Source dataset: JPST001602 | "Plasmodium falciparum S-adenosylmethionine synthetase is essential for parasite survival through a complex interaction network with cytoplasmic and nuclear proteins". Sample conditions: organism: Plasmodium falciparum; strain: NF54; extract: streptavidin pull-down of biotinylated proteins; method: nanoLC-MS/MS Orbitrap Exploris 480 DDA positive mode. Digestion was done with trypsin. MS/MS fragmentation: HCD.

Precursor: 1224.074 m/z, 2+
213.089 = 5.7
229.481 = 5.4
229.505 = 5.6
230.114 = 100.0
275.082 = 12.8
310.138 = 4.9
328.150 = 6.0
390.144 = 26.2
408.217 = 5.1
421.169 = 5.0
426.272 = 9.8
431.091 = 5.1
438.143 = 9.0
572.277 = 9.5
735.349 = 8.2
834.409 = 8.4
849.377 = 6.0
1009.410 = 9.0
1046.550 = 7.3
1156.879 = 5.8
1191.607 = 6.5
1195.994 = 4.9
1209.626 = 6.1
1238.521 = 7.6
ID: VLGVGVTYQEYPETMLYNC(cam)PN
How sure: 90%
Modified residues: carbamidomethylation on C19; Molecular formula: C109H163N25O35S2; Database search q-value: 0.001; Specificity: one end was not made by the enzyme; Residues the ladder does not order: V1-G5, V6-E10, P12-N18, P20-N21
Interpreted peaks: {"y2-NH3": 213.09, "y2": 230.11, "int(NC(cam))": 275.08, "int(PET-H2O)": 310.14, "int(PET)": 328.15, "y3": 390.14, "b5": 426.27, "int(YNC(cam))": 438.14, "int(PETML)": 572.28, "b10": 1046.55, "b11-H2O": 1191.61, "b11": 1209.63, "y10": 1238.52}